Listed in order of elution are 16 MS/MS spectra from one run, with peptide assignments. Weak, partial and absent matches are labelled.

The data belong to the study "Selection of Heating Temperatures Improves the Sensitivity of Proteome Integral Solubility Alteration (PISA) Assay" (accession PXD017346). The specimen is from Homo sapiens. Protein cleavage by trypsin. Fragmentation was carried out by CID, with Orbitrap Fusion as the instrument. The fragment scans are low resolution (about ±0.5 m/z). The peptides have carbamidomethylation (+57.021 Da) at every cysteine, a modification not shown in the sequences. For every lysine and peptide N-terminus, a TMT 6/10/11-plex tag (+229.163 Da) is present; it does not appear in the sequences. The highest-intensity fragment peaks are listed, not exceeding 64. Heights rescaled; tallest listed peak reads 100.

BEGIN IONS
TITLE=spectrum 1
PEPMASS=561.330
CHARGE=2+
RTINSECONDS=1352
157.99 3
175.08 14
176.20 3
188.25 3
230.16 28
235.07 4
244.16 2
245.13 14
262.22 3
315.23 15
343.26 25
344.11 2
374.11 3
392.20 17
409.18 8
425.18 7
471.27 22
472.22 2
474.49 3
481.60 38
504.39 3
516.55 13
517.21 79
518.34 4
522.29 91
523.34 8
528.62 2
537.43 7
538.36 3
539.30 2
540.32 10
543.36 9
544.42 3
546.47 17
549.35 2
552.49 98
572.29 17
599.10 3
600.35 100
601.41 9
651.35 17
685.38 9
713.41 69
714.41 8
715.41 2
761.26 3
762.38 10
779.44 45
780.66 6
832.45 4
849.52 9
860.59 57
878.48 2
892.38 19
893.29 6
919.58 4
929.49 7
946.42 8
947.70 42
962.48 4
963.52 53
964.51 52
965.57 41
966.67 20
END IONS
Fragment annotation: 175.08 -> y1 | 262.22 -> y2 | 409.18 -> y3 | 522.29 -> y4 | 651.35 -> y5 | 779.44 -> y6 | 343.26 -> b1 | 471.27 -> b2 | 600.35 -> b3 | 713.41 -> b4 | 860.59 -> b5 | 244.16 -> y2-H2O | 245.13 -> y2-NH3 | 392.20 -> y3-NH3 | 504.39 -> y4-H2O | 762.38 -> y6-NH3 | 929.49 -> b6-H2O | 315.23 -> a1 | 572.29 -> a3 | 919.58 -> a6 | 552.49 -> parent-H2O(2+) | 472.22 -> b2 isotope | 523.34 -> y4 isotope | 601.41 -> b3 isotope | 714.41 -> b4 isotope
Candidates:
1. LQEIFSR: 75%
2. LQELFSR: 15%

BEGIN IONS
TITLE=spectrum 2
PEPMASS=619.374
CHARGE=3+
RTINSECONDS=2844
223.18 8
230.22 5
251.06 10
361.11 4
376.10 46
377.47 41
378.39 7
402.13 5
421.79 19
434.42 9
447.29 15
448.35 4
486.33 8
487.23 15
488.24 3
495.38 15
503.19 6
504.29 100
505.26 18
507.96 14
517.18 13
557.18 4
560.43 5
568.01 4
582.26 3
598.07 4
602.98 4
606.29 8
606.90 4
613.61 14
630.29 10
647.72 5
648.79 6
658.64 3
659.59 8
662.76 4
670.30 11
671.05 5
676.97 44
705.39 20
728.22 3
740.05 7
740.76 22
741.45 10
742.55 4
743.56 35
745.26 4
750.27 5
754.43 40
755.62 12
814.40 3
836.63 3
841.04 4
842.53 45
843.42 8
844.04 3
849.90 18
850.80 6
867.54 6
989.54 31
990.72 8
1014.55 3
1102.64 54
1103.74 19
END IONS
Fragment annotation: 376.10 -> y1 | 504.29 -> y2 | 754.43 -> y4 | 867.54 -> y5 | 434.42 -> y5(2+) | 1014.55 -> y6 | 507.96 -> y6(2+) | 670.30 -> y9(2+) | 447.29 -> y9(3+) | 402.13 -> b2 | 517.18 -> b3 | 630.29 -> b4 | 743.56 -> b5 | 842.53 -> b6 | 421.79 -> b6(2+) | 989.54 -> b7 | 495.38 -> b7(2+) | 1102.64 -> b8 | 676.97 -> b10(2+) | 740.76 -> b11(2+) | 487.23 -> y2-NH3 | 488.24 -> y2-NH3 isotope | 505.26 -> y2 isotope | 755.62 -> y4 isotope | 843.42 -> b6 isotope | 990.72 -> b7 isotope | 1103.74 -> b8 isotope
Candidates:
1. GDDLIVFLHIQK: 99%
Modifications: only the fixed ones

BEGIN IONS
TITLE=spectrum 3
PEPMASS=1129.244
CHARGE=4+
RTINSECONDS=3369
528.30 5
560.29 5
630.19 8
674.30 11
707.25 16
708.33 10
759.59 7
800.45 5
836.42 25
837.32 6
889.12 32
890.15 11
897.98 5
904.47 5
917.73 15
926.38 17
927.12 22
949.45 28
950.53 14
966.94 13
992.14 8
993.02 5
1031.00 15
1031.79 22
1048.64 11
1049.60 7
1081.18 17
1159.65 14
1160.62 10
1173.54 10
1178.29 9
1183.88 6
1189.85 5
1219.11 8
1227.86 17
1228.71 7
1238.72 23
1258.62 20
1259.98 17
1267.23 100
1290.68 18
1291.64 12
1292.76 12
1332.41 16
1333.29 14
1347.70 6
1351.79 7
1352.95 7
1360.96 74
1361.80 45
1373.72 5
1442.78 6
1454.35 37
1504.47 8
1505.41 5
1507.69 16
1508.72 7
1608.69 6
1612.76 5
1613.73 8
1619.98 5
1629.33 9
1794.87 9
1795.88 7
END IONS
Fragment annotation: 560.29 -> y4 | 707.25 -> y5 | 836.42 -> y6 | 949.45 -> y7 | 1048.64 -> y8 | 1258.62 -> y10 | 630.19 -> y10(2+) | 1031.00 -> y17(2+) | 1173.54 -> y20(2+) | 1332.41 -> y23(2+) | 1360.96 -> y24(2+) | 1504.47 -> y26(2+) | 528.30 -> b3 | 800.45 -> b6 | 1159.65 -> b9 | 1290.68 -> b10 | 1347.70 -> b11 | 674.30 -> b11(2+) | 1507.69 -> b12 | 1608.69 -> b13 | 1794.87 -> b14 | 992.14 -> b16(2+) | 1178.29 -> b20(2+) | 1227.86 -> b21(2+) | 1442.78 -> b25(2+) | 1613.73 -> y13-NH3 | 1351.79 -> y24-H2O(2+) | 837.32 -> y6 isotope | 950.53 -> y7 isotope | 1049.60 -> y8 isotope | 1160.62 -> b9 isotope | 1291.64 -> b10 isotope | 1508.72 -> b12 isotope | 1795.88 -> b14 isotope
Candidates:
1. INAGSQDDEMGCTWGMGEDAVEDDAEENPIVLEFQQER: 90%
Modifications: only the fixed ones

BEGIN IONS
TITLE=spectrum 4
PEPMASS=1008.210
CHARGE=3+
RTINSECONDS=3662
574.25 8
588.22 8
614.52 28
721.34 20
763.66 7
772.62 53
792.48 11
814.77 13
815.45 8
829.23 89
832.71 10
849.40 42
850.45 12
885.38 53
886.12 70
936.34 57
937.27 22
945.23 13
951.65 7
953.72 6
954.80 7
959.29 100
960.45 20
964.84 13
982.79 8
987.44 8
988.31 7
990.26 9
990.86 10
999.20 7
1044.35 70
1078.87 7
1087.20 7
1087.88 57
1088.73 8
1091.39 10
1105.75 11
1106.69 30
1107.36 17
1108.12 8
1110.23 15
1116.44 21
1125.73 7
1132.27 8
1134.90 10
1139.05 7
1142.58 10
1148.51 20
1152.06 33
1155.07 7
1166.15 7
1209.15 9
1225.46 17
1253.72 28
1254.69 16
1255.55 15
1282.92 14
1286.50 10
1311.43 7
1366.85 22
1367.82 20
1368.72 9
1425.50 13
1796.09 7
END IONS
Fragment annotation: 574.25 -> y5 | 721.34 -> y6 | 792.48 -> y7 | 849.40 -> y8 | 936.34 -> y9 | 1106.69 -> y11 | 1253.72 -> y12 | 1366.85 -> y13 | 1796.09 -> y17 | 614.52 -> b9(2+) | 772.62 -> b12(2+) | 829.23 -> b13(2+) | 959.29 -> b15(2+) | 1044.35 -> b17(2+) | 1087.88 -> b18(2+) | 1116.44 -> b19(2+) | 1152.06 -> b20(2+) | 1110.23 -> y21-H2O(2+) | 1078.87 -> b18-H2O(2+) | 1107.36 -> b19-H2O(2+) | 1142.58 -> b20-H2O(2+) | 885.38 -> b6 or b14(2+) | 850.45 -> y8 isotope | 937.27 -> y9 isotope | 1254.69 -> y12 isotope | 1367.82 -> y13 isotope
Candidates:
1. LRGETVQVDTTNILFVASGAFNGLDR: 90%
Modifications: only the fixed ones

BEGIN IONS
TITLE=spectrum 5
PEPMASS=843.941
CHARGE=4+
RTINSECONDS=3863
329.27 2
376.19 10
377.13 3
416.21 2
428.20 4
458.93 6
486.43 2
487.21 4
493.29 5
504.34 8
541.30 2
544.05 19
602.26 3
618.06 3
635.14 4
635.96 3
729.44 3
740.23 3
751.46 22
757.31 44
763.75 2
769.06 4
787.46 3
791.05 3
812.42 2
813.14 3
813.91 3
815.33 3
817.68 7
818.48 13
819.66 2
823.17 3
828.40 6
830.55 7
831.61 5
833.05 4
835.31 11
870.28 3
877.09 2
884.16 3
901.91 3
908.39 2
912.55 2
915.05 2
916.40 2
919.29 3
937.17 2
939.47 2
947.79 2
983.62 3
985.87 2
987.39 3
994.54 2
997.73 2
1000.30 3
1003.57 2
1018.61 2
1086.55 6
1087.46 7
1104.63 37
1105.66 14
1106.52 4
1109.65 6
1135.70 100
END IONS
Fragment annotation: 376.19 -> y1 | 504.34 -> y2 | 416.21 -> b2 | 602.26 -> b4 | 787.46 -> b6 | 916.40 -> b7 | 1104.63 -> b9 | 1087.46 -> b9-NH3 | 377.13 -> y1 isotope | 1105.66 -> b9 isotope
Candidates:
1. SVADGQESTPPTPAPTSGIVGALM(+15.99)EVMQK: 75%
2. SVADGQESTPPTPAPTSGIVGALMEVM(+15.99)QK: 15%

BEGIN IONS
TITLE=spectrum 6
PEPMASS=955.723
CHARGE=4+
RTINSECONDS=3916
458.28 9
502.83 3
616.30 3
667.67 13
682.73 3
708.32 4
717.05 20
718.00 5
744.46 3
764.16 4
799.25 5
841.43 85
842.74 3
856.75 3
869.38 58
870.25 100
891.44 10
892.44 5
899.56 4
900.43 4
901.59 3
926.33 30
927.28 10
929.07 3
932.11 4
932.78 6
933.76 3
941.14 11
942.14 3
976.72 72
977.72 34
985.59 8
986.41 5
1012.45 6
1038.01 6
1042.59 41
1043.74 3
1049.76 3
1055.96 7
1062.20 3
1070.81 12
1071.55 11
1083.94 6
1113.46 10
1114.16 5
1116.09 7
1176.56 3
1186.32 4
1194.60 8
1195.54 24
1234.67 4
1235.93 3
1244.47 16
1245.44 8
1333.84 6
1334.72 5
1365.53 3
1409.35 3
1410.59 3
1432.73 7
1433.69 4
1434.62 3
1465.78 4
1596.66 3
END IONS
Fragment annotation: 458.28 -> y4 | 869.38 -> y15(2+) | 926.33 -> y16(2+) | 1113.46 -> y20(2+) | 1194.60 -> y21(2+) | 1244.47 -> y22(2+) | 616.30 -> b4 | 744.46 -> b6 | 891.44 -> b7 | 1234.67 -> b10 | 1333.84 -> b11 | 667.67 -> b11(2+) | 1432.73 -> b12 | 717.05 -> b12(2+) | 985.59 -> b17(2+) | 1070.81 -> b19(2+) | 941.14 -> b16-H2O(2+) | 976.72 -> b17-H2O(2+) | 892.44 -> b7 isotope | 1334.72 -> b11 isotope | 1433.69 -> b12 isotope
Candidates:
1. GISEAGFLDDVVYDSTALGPGYDRPFQFDPSVR: 90%
Modifications: only the fixed ones

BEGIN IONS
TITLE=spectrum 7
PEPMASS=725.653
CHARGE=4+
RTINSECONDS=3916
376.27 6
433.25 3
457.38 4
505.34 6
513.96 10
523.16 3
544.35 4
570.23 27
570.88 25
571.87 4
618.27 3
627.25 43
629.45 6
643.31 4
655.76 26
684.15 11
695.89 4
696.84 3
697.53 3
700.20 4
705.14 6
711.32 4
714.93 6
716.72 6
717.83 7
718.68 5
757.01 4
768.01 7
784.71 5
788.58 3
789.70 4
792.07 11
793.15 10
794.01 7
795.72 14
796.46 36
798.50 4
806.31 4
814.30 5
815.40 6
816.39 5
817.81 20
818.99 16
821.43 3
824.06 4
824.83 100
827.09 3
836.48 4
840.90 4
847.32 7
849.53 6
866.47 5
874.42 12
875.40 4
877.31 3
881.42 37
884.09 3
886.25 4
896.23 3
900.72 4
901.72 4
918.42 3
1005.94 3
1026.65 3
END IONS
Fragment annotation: 795.72 -> y14(2+) | 824.83 -> y15(2+) | 881.42 -> y16(2+) | 1026.65 -> b8 | 513.96 -> b8(2+) | 627.25 -> b10(2+) | 684.15 -> b12(2+)
Candidates:
1. SLDLTGPLLLGGVPNLPEDFPVHNR: 75%

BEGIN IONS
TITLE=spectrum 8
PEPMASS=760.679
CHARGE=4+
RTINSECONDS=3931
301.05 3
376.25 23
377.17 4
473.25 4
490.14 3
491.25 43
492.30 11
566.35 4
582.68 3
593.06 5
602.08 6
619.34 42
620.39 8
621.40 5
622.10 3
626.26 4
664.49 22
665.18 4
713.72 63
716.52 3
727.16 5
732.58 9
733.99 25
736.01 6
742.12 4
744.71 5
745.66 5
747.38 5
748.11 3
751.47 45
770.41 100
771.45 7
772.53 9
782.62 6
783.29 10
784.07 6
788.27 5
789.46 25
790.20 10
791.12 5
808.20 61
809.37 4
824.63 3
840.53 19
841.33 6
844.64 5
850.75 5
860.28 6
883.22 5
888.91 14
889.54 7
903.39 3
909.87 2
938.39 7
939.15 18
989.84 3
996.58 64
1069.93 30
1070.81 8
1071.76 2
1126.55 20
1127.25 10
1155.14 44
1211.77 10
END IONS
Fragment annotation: 376.25 -> y1 | 491.25 -> y2 | 732.58 -> y4 | 789.46 -> y5 | 808.20 -> y20(3+) | 747.38 -> b4 | 783.29 -> b12(2+) | 840.53 -> b13(2+) | 888.91 -> b14(2+) | 1069.93 -> b17(2+) | 1126.55 -> b18(2+) | 473.25 -> y2-H2O | 772.53 -> y5-NH3 | 619.34 -> y3 or b3 | 377.17 -> y1 isotope | 492.30 -> y2 isotope
Candidates:
1. EM(+15.99)IQLPGARPILDPVDFLGLQDK: 98%
Modifications: oxidation on M2

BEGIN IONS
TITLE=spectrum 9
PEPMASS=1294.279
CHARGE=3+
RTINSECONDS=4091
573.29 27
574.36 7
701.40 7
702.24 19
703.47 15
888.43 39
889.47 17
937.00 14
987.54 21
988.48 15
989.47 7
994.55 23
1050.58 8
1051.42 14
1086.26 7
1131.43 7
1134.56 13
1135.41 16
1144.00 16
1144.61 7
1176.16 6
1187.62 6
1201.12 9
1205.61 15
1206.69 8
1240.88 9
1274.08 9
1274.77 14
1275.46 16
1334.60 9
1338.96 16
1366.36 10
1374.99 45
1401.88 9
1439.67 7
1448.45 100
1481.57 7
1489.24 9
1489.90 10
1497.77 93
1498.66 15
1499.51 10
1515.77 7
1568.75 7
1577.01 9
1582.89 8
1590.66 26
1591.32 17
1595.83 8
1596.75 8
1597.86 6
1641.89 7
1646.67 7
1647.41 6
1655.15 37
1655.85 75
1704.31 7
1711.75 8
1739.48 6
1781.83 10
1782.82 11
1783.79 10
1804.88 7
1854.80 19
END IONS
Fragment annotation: 573.29 -> y5 | 702.24 -> y6 | 888.43 -> y7 | 987.54 -> y8 | 1134.56 -> y9 | 1205.61 -> y10 | 1334.60 -> y11 | 1481.57 -> y12 | 1595.83 -> y13 | 1781.83 -> y15 | 1240.88 -> y21(2+) | 701.40 -> b11(2+) | 1050.58 -> b17(2+) | 1086.26 -> b18(2+) | 1144.00 -> b19(2+) | 1274.08 -> b21(2+) | 1590.66 -> b26(2+) | 1655.15 -> b27(2+) | 1854.80 -> b15-NH3 | 574.36 -> y5 isotope | 889.47 -> y7 isotope | 988.48 -> y8 isotope | 1206.69 -> y10 isotope | 1596.75 -> y13 isotope | 1782.82 -> y15 isotope
Candidates:
1. HAQGGTWYGVDINNEDIADNFEAFVWEPAMVR: 90%
Modifications: only the fixed ones

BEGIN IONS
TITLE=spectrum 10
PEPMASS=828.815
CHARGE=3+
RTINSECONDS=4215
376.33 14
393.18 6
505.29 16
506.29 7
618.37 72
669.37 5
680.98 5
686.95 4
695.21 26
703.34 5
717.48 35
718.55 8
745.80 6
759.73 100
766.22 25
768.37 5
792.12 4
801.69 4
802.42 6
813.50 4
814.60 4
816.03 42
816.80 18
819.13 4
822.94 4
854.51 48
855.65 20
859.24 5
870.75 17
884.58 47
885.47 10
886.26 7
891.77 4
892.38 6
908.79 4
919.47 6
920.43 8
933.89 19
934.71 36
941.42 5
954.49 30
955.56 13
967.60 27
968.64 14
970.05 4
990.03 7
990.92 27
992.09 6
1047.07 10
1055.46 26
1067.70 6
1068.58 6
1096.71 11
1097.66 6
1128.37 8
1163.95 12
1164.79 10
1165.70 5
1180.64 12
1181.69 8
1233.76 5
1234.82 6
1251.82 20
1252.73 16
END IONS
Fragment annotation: 376.33 -> y1 | 505.29 -> y2 | 618.37 -> y3 | 717.48 -> y4 | 854.51 -> y5 | 967.60 -> y6 | 1096.71 -> y7 | 766.22 -> y11(2+) | 990.03 -> y15(2+) | 1047.07 -> y16(2+) | 393.18 -> b1 | 669.37 -> b3 | 768.37 -> b4 | 954.49 -> b6 | 1067.70 -> b7 | 1180.64 -> b8 | 1251.82 -> b9 | 695.21 -> b10(2+) | 759.73 -> b11(2+) | 816.03 -> b12(2+) | 884.58 -> b13(2+) | 933.89 -> b14(2+) | 990.92 -> b15(2+) | 1055.46 -> b16(2+) | 718.55 -> y4 isotope | 855.65 -> y5 isotope | 955.56 -> b6 isotope | 968.64 -> y6 isotope | 1097.66 -> y7 isotope | 1181.69 -> b8 isotope | 1252.73 -> b9 isotope
Candidates:
1. YIYVADILAHEIHVLEK: 99%
Modifications: only the fixed ones

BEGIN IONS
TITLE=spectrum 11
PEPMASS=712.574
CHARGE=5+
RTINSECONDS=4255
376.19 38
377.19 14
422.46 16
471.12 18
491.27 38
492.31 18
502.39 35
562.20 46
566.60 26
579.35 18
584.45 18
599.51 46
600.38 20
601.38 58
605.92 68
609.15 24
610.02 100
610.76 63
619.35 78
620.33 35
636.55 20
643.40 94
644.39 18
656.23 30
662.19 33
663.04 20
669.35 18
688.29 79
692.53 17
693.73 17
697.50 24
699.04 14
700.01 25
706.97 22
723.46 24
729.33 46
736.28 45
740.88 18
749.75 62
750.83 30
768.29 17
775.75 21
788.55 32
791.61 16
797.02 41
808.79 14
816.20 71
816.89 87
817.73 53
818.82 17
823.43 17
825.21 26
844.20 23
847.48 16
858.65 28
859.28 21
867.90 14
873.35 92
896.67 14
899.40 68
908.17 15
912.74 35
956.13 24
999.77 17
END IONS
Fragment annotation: 376.19 -> y1 | 491.27 -> y2 | 562.20 -> y3 | 619.35 -> y4 | 723.46 -> y12(2+) | 873.35 -> y15(2+) | 471.12 -> b2 | 584.45 -> b3 | 858.65 -> b15(2+) | 908.17 -> b16(2+) | 377.19 -> y1 isotope | 620.33 -> y4 isotope
Candidates:
1. QLLQMCQSPGGAGGTVLGEAPDVLSMLGADK: 90%
Modifications: only the fixed ones

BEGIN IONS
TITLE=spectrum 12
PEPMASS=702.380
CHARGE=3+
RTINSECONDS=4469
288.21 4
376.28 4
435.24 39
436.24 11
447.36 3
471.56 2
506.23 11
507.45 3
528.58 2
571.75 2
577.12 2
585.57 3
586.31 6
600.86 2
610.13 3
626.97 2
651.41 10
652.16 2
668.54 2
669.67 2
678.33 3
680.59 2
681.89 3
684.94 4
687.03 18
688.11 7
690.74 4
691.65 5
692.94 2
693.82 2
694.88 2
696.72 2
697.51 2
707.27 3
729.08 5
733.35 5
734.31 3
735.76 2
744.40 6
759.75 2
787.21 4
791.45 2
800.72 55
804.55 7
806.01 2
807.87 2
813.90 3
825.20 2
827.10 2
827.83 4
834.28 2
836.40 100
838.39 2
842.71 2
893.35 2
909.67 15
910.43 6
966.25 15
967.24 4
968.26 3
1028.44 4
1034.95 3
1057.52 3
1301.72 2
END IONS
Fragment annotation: 288.21 -> y2 | 435.24 -> y3 | 506.23 -> y4 | 733.35 -> y6 | 804.55 -> y7 | 678.33 -> b4 | 1057.52 -> b7 | 1301.72 -> b9 | 651.41 -> b9(2+) | 687.03 -> b10(2+) | 800.72 -> b12(2+) | 836.40 -> b13(2+) | 909.67 -> b14(2+) | 966.25 -> b15(2+) | 436.24 -> y3 isotope | 734.31 -> y6 isotope
Candidates:
1. AITYTYDLMANLAFIR: 90%
Modifications: only the fixed ones

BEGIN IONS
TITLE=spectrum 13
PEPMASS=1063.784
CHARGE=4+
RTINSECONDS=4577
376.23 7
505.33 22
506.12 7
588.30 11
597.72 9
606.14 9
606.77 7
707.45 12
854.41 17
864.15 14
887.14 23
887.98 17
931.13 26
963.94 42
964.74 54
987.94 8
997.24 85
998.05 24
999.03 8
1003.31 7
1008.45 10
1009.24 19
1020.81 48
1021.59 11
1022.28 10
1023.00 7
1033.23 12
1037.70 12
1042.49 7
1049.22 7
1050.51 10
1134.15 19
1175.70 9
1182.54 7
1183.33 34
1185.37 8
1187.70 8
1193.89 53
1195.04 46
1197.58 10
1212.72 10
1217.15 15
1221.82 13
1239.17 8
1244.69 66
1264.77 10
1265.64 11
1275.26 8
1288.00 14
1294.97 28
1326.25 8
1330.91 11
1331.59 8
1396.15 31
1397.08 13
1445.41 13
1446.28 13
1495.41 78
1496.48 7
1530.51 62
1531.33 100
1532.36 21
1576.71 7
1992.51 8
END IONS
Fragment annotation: 376.23 -> y1 | 505.33 -> y2 | 606.14 -> y3 | 707.45 -> y4 | 854.41 -> y5 | 1193.89 -> y8 | 597.72 -> y8(2+) | 1264.77 -> y9 | 1197.58 -> y19(2+) | 1008.45 -> b15(2+) | 1187.70 -> b18(2+) | 1294.97 -> b20(2+) | 1445.41 -> b23(2+) | 1530.51 -> b25(2+) | 588.30 -> y3-H2O | 1175.70 -> y8-H2O | 1244.69 -> y20-H2O(2+) | 1195.04 -> y8 isotope
Candidates:
1. DSYGASSPWCDYQLRPNFTIAMVVAPELFTTEK: 90%
Modifications: only the fixed ones

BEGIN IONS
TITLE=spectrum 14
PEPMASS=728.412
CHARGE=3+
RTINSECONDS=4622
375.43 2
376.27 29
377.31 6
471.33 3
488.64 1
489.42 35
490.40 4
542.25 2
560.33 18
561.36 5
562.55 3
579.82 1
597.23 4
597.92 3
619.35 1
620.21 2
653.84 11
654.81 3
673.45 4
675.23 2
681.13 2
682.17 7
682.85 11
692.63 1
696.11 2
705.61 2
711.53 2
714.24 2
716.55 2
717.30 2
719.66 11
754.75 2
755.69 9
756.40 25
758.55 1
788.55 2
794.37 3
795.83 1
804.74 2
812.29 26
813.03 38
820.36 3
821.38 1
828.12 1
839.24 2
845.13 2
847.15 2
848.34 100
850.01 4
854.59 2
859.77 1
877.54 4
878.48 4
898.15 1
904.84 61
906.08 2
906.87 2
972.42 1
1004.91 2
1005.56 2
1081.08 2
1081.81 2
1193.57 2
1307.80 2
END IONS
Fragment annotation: 376.27 -> y1 | 489.42 -> y2 | 560.33 -> y3 | 673.45 -> y4 | 877.54 -> y6 | 1193.57 -> b8 | 597.23 -> b8(2+) | 653.84 -> b9(2+) | 755.69 -> b11(2+) | 812.29 -> b12(2+) | 848.34 -> b13(2+) | 904.84 -> b14(2+) | 471.33 -> y2-H2O | 847.15 -> y13-H2O(2+) | 377.31 -> y1 isotope | 490.40 -> y2 isotope | 561.36 -> y3 isotope
Candidates:
1. ENLEMFEAIGFLAIK: 99%
Modifications: only the fixed ones

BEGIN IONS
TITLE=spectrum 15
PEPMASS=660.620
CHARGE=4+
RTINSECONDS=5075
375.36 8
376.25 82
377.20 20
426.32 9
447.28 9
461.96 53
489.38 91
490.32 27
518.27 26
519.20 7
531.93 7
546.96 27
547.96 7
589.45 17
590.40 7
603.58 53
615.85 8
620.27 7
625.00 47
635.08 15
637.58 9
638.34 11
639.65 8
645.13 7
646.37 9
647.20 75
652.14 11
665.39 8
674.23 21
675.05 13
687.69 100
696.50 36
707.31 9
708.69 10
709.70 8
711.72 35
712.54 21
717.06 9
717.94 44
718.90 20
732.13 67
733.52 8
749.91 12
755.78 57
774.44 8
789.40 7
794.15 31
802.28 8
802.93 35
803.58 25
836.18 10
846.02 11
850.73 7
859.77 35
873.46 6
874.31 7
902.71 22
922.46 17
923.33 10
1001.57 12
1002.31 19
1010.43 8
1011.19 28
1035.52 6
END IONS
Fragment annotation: 376.25 -> y1 | 489.38 -> y2 | 620.27 -> y3 | 707.31 -> y4 | 531.93 -> y7(2+) | 589.45 -> y8(2+) | 625.00 -> y9(2+) | 717.94 -> y11(2+) | 774.44 -> y12(2+) | 802.93 -> y13(2+) | 859.77 -> y14(2+) | 665.39 -> b4 | 922.46 -> b6 | 1035.52 -> b7 | 647.20 -> b10(2+) | 696.50 -> b11(2+) | 732.13 -> b12(2+) | 789.40 -> b13(2+) | 846.02 -> b14(2+) | 902.71 -> b15(2+) | 1001.57 -> b17-H2O(2+) | 377.20 -> y1 isotope | 490.32 -> y2 isotope | 923.33 -> b6 isotope
Candidates:
1. GYTNWAIGLSVADLIESMLK: 99%
Modifications: only the fixed ones

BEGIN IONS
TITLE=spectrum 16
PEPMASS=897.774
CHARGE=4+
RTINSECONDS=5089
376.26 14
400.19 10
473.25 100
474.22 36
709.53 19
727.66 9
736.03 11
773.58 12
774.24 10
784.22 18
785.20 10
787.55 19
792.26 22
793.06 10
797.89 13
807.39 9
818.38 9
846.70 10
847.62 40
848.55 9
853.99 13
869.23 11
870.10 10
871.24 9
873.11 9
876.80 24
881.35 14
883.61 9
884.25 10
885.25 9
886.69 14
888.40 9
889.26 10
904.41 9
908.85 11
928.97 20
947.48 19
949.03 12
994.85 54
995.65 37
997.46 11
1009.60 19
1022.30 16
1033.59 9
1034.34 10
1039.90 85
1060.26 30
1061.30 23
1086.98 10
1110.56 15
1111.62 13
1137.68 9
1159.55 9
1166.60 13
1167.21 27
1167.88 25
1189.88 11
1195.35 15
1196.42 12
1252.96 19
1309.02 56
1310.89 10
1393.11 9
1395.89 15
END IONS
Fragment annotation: 376.26 -> y1 | 473.25 -> y2 | 787.55 -> y5 | 886.69 -> y6 | 792.26 -> y13(2+) | 949.03 -> y16(2+) | 1022.30 -> y17(2+) | 1086.98 -> y18(2+) | 1060.26 -> b17(2+) | 1166.60 -> b19(2+) | 1195.35 -> b20(2+) | 994.85 -> b16-H2O(2+) | 474.22 -> y2 isotope
Candidates:
1. IEGLTAEFVNLEFLSLINVGLISVSNLPK: 90%
Modifications: only the fixed ones